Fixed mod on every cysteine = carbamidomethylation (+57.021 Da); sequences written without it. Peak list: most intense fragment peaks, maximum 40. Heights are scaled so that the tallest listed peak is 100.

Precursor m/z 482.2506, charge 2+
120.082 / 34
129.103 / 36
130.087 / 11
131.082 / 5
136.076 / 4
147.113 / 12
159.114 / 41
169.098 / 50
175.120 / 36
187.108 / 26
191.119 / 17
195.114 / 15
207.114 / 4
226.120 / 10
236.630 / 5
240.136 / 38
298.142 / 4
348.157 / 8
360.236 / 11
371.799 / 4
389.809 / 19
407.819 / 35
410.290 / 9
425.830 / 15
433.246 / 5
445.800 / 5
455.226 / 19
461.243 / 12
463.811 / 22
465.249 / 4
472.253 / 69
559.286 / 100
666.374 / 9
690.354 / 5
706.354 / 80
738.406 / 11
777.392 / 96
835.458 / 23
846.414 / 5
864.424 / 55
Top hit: VSAFSPAER
How sure: 99%
Modified residues: none | Explained intensity: 68% | Bonds covered: 6 of 8 | Taxon: Homo sapiens | Order taken from the database: P6-E8
Ion assignments: 120.082 (F immonium); 159.114 (a2); 169.098 (b2-18); 175.120 (y1); 187.108 (b2); 236.630 (y4^2+); 240.136 (b3-18); 298.142 (int PAE); 455.226 (y4-17); 472.253 (y4); 559.286 (y5); 706.354 (y6); 777.392 (y7); 846.414 (y8-18); 864.424 (y8)

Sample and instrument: The material is from Homo sapiens. Peptides were fragmented with HCD.